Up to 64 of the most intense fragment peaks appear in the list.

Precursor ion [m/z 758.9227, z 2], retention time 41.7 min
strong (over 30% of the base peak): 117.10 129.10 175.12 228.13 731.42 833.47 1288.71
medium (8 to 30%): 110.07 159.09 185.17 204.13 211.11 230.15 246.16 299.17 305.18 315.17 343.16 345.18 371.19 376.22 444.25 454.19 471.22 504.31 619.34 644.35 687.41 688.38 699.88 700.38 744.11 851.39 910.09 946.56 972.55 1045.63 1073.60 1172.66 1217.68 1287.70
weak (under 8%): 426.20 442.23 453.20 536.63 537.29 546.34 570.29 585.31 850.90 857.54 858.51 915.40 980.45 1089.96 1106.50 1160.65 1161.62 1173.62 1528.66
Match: VQAGDVITIDKATGK as its M+1 isotope (fairly high)
Modifications: none | Chemical formula: C65H114N18O23 | Intensity explained: 50% | Cleavages seen: 11 of 14 | Precursor neutral mass: 1515.831 Da (M+1 peak) | Order taken from the database: V1-Q2, T8-I9, G14-K15
Fragment assignments: y1-H2O (129.10) | y2 (204.13) | b2-NH3 (211.11) | b2 (228.13) | b3 (299.17) | y3 (305.18) | internal-DKA (315.17) | y4 (376.22) | b5-H2O (453.20) | b5-NH3 (454.19) | b5 (471.22) | y5 (504.31) | b6 (570.29) | y6 (619.34) | y14-H2O(2+) (699.88) | y14-NH3(2+) (700.38) | y8 (833.47) | y9 (946.56) | y10 (1045.63) | y11 (1160.65) | y12 (1217.68) | y13 (1288.71)
Further peaks fit a co-eluting peptide: TKDVTDDVKNIIR (2+), giving y1 (175.12) | b2 (230.15) | b3 (345.18) | b4 (444.25) | y8 (972.55) | y9 (1073.60) | y10 (1172.66) | y11 (1287.70)

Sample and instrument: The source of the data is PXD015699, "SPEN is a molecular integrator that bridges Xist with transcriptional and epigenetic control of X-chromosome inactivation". The specimen is from Mus musculus. The study asks how the Xist-binding protein SPEN mediates gene silencing during X-chromosome loss of activity in mouse embryos and embryonic stem cells. Proteomics after GFP-trap pull-down from nuclear extracts was used to identify protein partners of SPEN's SPOC domain. Experimental condition: material: nuclear extract; extract: GFP-trap immunoprecipitate. The digestion used trypsin. The instrument in this experiment was Q Exactive HF-X; ions were fragmented by HCD.